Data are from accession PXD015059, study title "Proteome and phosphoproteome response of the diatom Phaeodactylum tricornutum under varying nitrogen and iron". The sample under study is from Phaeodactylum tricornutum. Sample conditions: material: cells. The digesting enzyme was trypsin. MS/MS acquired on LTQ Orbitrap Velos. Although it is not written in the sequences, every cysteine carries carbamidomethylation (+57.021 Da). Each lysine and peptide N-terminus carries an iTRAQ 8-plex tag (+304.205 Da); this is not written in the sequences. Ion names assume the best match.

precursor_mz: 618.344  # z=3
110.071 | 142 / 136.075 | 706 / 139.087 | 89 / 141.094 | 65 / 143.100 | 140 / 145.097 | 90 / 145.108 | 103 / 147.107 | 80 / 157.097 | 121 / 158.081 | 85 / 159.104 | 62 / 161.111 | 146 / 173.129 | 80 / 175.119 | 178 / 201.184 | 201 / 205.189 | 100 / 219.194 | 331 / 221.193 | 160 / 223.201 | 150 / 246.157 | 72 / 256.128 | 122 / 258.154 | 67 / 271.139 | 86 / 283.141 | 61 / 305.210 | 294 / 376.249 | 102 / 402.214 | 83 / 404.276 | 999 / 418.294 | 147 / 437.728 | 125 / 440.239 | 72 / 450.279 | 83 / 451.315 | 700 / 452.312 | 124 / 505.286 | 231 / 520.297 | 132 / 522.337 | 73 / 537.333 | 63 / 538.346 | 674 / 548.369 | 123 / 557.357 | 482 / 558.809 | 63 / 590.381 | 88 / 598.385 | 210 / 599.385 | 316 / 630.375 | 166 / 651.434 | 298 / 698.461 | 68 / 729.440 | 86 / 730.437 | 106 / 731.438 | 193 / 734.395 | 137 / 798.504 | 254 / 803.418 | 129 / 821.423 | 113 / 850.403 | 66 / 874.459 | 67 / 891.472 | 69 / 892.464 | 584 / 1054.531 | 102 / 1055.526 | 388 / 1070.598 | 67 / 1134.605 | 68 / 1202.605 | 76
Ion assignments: 451.315 (y1 +K), 538.346 (y2 +S), 651.434 (y3 +L), 798.504 (y4 +F), 520.297 (b2 +TN), 734.395 (b4 +VD), 821.423 (b5 +S), 892.464 (b6 +A), 1055.526 (b7 +Y), 1202.605 (b8 +F), 803.418 (b5-18), 874.459 (b6-18), 136.075 (imm. Y), 305.210 (tag ion)
Best candidate: TNVDSAYFLSK - near certain
Molecular formula: C70[13C]14H133N19[15N]2O25
Monoisotopic mass: 1852.0192 Da
Intensity explained: 39%
Bond coverage: 8 of 10
From protein: Ketoreductase domain-containing protein (PHATRDRAFT_21608, B7G3B6)
Protein positions: 128-138
Measured neutral mass: 1852.010 Da